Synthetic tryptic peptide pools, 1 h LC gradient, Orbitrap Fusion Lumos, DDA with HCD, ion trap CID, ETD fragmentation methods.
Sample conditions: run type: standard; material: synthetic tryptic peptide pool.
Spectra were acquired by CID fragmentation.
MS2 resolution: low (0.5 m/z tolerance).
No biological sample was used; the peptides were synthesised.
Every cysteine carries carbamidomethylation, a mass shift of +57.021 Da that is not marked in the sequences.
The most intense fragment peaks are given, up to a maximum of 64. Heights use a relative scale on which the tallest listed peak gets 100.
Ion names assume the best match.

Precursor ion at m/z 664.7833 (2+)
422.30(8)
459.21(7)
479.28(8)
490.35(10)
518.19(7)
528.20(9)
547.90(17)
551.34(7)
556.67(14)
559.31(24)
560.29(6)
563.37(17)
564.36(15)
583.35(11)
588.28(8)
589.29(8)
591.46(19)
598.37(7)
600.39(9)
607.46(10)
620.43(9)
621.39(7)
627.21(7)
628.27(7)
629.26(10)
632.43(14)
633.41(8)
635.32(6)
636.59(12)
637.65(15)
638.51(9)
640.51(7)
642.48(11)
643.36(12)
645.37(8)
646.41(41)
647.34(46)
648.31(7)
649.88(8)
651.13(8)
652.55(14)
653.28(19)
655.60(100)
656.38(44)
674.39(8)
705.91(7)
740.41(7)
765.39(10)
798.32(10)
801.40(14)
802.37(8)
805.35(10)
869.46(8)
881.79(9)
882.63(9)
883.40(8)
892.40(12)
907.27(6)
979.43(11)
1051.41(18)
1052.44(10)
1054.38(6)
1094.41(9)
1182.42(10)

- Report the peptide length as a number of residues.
  11 residues.

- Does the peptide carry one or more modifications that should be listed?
  Negative.

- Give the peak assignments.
  422.30 y3 | 490.35 y8++ | 547.90 y9++ | 559.31 y4 | 560.29 y4 isotope | 591.46 y10++ | 627.21 a6 | 655.60 precursor-H2O++ | 674.39 y5 | 805.35 y6 | 892.40 y7 | 907.27 b8 | 979.43 y8 | 1054.38 b9 | 1094.41 y9 | 1182.42 b10

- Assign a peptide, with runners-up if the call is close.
  1. FSDSSMDHFQK: 0.99

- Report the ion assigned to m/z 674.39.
  The ion observed at m/z 674.39 is y5. It represents the last 5 residues (DHFQK), charge 1+.

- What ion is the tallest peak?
  The peak at m/z 655.60 is precursor-H2O++: the whole peptide after loss of water.

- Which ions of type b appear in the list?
  b8, b9 and b10.